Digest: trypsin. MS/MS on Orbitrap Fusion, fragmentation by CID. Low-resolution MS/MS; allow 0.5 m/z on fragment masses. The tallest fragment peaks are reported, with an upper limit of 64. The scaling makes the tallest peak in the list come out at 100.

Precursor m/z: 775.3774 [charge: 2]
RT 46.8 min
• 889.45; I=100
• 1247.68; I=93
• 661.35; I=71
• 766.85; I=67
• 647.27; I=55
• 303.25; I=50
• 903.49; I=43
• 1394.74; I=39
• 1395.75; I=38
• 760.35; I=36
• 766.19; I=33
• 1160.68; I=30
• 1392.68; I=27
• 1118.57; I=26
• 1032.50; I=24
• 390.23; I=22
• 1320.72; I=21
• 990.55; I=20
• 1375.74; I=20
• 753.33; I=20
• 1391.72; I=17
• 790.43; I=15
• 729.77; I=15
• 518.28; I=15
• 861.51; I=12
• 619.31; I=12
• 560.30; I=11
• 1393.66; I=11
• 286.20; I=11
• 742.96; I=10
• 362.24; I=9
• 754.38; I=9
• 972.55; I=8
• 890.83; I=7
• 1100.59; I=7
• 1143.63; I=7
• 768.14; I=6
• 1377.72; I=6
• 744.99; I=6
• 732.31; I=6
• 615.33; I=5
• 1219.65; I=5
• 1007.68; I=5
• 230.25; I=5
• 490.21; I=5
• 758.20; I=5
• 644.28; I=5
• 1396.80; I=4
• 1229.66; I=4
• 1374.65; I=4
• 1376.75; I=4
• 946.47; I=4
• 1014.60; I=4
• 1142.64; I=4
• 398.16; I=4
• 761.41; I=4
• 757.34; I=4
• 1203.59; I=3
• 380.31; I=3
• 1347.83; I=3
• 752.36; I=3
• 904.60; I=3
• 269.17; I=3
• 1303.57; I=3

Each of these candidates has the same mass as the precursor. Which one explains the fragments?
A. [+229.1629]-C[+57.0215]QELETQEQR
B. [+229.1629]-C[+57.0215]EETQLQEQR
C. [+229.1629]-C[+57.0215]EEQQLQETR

A. Matched ions (b and y): 16 for A, 8 for B and 4 for C.

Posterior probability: 99%
Fragment ions: 889.45 b5, 1247.68 b8, 661.35 y5, 647.27 b3, 303.25 y2, 903.49 y7, 760.35 b4, 766.19 precursor-H2O++, 1160.68 y9, 1118.57 b7, 1032.50 y8, 390.23 b1, 990.55 b6, 1375.74 b9, 790.43 y6, 518.28 b2, 861.51 a5, 619.31 a3, 560.30 y4, 286.20 y2-NH3, 362.24 a1, 972.55 b6-H2O, 1100.59 b7-H2O, 1143.63 y9-NH3, 1219.65 a8, 490.21 a2, 644.28 y5-NH3, 1229.66 b8-H2O, 1376.75 b9 isotope, 1014.60 y8-H2O, 1142.64 y9-H2O, 761.41 b4 isotope, 904.60 y7 isotope